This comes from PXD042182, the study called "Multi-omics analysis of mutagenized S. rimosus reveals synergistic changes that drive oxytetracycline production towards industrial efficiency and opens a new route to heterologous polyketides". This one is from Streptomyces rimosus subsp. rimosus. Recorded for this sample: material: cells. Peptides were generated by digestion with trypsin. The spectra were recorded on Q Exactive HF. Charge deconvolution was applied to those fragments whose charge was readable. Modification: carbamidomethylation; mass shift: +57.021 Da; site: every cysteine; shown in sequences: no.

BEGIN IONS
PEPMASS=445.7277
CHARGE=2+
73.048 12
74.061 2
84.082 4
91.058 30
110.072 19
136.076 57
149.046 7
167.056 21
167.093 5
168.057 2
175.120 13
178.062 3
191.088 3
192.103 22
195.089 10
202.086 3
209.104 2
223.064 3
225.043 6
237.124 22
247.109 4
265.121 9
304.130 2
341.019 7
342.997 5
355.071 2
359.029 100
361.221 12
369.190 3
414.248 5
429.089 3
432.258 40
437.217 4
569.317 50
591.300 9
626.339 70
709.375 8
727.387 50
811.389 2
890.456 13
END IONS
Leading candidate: YTGHASVR (high)
Theoretical neutral mass: 889.4406 Da
Mass error: +0.3 ppm
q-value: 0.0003
Protein's organism: Streptomyces rimosus
Annotated peaks: imm. T (74.061) | imm. H (110.072) | imm. Y (136.076) | int(GH-CO) (167.093) | y1 (175.120) | int(GH) (195.089) | int(HA) (209.104) | a2 (237.124) | b2-H2O (247.109) | b2 (265.121) | b3-H2O (304.130) | y3 (361.221) | y4-H2O (414.248) | y4 (432.258) | prec-NH3++ (437.217) | y5 (569.317) | y6 (626.339) | y7-H2O (709.375) | y7 (727.387) | prec (890.456)